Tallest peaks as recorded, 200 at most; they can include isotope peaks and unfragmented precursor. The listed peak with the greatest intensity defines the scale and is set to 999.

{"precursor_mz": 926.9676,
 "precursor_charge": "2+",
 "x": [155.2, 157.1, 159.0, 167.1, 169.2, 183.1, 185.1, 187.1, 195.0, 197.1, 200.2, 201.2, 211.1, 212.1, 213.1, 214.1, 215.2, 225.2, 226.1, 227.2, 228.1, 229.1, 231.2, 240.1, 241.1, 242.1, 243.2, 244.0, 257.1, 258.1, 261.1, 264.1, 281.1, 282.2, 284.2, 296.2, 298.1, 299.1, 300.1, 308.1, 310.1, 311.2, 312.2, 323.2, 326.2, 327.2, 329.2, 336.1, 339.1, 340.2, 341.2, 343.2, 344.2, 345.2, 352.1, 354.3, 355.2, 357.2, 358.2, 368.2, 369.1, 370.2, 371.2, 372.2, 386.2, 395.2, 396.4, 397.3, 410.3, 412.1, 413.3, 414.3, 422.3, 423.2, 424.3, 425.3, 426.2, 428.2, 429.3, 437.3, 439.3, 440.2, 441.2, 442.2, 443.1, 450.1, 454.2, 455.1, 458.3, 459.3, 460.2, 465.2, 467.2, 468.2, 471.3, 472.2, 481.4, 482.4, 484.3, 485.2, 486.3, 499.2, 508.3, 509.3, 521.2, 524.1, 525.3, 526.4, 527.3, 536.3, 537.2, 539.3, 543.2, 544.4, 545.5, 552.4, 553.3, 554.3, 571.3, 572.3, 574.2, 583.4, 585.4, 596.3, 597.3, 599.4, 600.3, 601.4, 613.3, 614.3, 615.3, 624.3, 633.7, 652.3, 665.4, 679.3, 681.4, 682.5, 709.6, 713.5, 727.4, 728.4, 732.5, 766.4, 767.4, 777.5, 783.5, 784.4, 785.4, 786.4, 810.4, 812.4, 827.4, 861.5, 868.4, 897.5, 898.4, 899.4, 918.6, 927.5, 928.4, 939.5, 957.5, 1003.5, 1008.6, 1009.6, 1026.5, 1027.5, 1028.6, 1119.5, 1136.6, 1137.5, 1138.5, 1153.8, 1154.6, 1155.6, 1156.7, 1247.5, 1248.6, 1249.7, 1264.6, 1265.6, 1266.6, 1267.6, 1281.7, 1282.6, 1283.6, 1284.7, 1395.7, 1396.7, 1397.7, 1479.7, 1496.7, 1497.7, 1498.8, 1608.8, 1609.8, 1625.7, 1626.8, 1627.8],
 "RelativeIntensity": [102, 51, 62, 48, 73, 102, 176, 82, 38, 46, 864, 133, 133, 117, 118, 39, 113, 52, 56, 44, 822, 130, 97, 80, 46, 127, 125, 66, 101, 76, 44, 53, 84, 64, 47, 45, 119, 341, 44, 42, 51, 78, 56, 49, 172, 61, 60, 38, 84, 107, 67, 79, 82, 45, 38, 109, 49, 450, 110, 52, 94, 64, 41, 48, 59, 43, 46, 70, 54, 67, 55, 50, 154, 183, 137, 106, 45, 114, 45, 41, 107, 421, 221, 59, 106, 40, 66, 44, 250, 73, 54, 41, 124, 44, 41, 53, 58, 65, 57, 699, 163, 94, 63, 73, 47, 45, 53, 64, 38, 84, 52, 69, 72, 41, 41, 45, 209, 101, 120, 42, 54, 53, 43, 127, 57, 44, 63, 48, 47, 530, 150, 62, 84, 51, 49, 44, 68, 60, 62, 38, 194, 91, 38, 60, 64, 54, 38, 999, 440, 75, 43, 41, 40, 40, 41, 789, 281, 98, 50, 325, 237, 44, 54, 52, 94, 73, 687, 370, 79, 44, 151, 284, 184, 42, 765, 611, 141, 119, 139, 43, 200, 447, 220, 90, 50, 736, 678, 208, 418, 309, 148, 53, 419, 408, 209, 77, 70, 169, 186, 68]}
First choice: NLETLQQELGIEGENR[Label:13C(6)15N(4)]
Certainty: high
Next best: none
Modifications: a heavy SILAC label on R16
Theoretical neutral mass: 1851.9202 Da
Source protein: Mitochondrial inner membrane m-AAA protease component AFG3L2 (AFG3L2, Q9Y4W6)
Residues: 225-240
Residues the ladder does not order: N1-L2
Ion assignments: 167.1 [y1-H2O] | 185.1 [y1] | 200.2 [a2] | 211.1 [b2-NH3] | 228.1 [b2] | 281.1 [y2-H2O] | 299.1 [y2] | 329.2 [a3] | 339.1 [b3-H2O] | 340.2 [b3-NH3] | 357.2 [b3] | 358.2 [b3+i] | 428.2 [y3] | 429.3 [y3+i] | 440.2 [b4-H2O] | 458.3 [b4] | 459.3 [b4+i] | 467.2 [y4-H2O] | 485.2 [y4] | 486.3 [y4+i] | 553.3 [b5-H2O] | 571.3 [b5] | 572.3 [b5+i] | 596.3 [y5-H2O] | 614.3 [y5] | 615.3 [y5+i] | 681.4 [b6-H2O] | 727.4 [y6] | 728.4 [y6+i] | 766.4 [y7-H2O] | 784.4 [y7] | 785.4 [y7+i] | 810.4 [b7-NH3] | 827.4 [b7] | 897.5 [y8] | 898.4 [y8+i] | 939.5 [b8-NH3] | 1026.5 [y9] | 1027.5 [y9+i] | 1136.6 [y10-H2O] | 1137.5 [y10-NH3] | 1138.5 [y10-NH3+i] | 1154.6 [y10] | 1155.6 [y10+i] | 1264.6 [y11-H2O] | 1265.6 [y11-NH3] | 1266.6 [y11-NH3+i] | 1282.6 [y11] | 1283.6 [y11+i] | 1395.7 [y12] | 1396.7 [y12+i] | 1496.7 [y13] | 1497.7 [y13+i] | 1608.8 [y14-NH3] | 1609.8 [y14-NH3+i] | 1625.7 [y14] | 1626.8 [y14+i]

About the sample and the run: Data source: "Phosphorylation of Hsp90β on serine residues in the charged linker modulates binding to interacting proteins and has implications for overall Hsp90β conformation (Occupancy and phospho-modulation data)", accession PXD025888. Species sampled: Homo sapiens. MS instrument: Orbitrap Fusion. Fragment m/z values are accurate only to about 0.5.